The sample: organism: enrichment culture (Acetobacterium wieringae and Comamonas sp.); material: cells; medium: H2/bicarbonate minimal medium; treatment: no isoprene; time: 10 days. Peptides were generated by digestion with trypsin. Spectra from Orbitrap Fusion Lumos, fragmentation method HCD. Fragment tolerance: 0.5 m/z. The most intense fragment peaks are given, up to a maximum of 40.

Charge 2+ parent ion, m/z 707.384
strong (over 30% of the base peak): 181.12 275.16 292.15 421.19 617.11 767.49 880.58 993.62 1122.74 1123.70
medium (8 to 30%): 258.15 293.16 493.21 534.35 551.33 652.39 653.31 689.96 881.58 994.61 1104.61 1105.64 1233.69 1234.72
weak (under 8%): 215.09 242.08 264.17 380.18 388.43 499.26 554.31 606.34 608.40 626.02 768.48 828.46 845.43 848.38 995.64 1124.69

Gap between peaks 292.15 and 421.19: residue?
For a gap of 129.04, the match is glutamate (E), with residue mass 129.04.

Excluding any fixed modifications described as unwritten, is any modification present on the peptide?
Modifications to report: none.

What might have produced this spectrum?
- YQEILDTYIKK (confidence 0.99)

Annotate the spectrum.
388.43: y3; 551.33: y4; 652.39: y5; 767.49: y6; 880.58: y7; 993.62: y8; 1122.74: y9; 626.02: y10(2+); 292.15: b2; 421.19: b3; 258.15: y2-NH3; 1104.61: y9-H2O; 1233.69: y10-NH3; 617.11: y10-H2O(2+); 845.43: b7-H2O; 264.17: a2; 275.16: y2 or b2-NH3; 534.35: b4 or y4-NH3; 653.31: y5 isotope; 768.48: y6 isotope; 881.58: y7 isotope; 994.61: y8 isotope; 1123.70: y9 isotope

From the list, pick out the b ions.
b2 and b3.

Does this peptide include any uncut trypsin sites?
Missed sites: 1, after K10.